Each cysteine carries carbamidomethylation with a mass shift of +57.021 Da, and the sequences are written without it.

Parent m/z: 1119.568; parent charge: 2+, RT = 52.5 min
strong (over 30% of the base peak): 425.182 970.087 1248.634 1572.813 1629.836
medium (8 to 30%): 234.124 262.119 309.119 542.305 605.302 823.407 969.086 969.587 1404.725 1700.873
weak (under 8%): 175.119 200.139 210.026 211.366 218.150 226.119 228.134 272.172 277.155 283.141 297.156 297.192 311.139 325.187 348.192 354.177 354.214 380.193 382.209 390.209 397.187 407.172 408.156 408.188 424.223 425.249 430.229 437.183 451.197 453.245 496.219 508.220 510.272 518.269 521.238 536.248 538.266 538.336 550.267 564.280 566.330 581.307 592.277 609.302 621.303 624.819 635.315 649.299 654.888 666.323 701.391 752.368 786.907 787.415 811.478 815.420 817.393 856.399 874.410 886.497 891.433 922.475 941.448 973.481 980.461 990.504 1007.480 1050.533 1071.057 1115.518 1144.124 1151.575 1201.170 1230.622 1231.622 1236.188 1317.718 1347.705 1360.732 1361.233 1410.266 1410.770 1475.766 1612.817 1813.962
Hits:
1. NFYLAGPAGVPTQVAFSQNTR, 0.99
Modified residues: none | Formula: C101H152N28O30 | Theoretical neutral mass: 2237.1229 Da | Matched intensity: 68% | Species: Cupriavidus necator | Precursor neutral mass: 2237.121 Da | Residues whose order the peaks leave open: N1-F2, N19-T20
Matched peaks: 175.119 y1, 390.209 y3, 518.269 y4, 605.302 y5, 752.368 y6, 823.407 y7, 922.475 y8, 1050.533 y9, 1151.575 y10, 1248.634 y11, 624.819 y11++, 1347.705 y12, 1404.725 y13, 1475.766 y14, 1572.813 y15, 786.907 y15++, 1629.836 y16, 815.420 y16++, 1700.873 y17, 1813.962 y18, 262.119 b2, 425.182 b3, 538.266 b4, 609.302 b5, 666.323 b6, 891.433 b9, 990.504 b10, 1230.622 y11-H2O, 1612.817 y16-NH3, 407.172 b3-H2O, 408.156 b3-NH3, 521.238 b4-NH3, 592.277 b5-NH3, 649.299 b6-NH3, 817.393 b8-NH3, 874.410 b9-NH3, 973.481 b10-NH3, 234.124 a2, 397.187 a3, 510.272 a4, 581.307 a5, 200.139 int(QV-CO), 226.119 int(AGP), 228.134 int(QV), 277.155 int(YL), 283.141 int(GPAG), 297.156 int(AGPA), 311.139 int(FY), 325.187 int(PAGV), 348.192 int(YLA), 424.223 int(FYL), 787.415 y15++ isotope

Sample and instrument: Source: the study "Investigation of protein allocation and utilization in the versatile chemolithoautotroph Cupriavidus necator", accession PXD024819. The sample material stems from Cupriavidus necator H16. Sample conditions: strain: H16 (DSM 428); genome: GCA_000009285.2; material: whole cells; setting: chemostat steady state; medium: minimal medium, ammonium limitation (fructose carbon source); dilution rate: 0.20 per hour. Digest: trypsin. Fragment spectra were generated by HCD and measured on Q Exactive HF.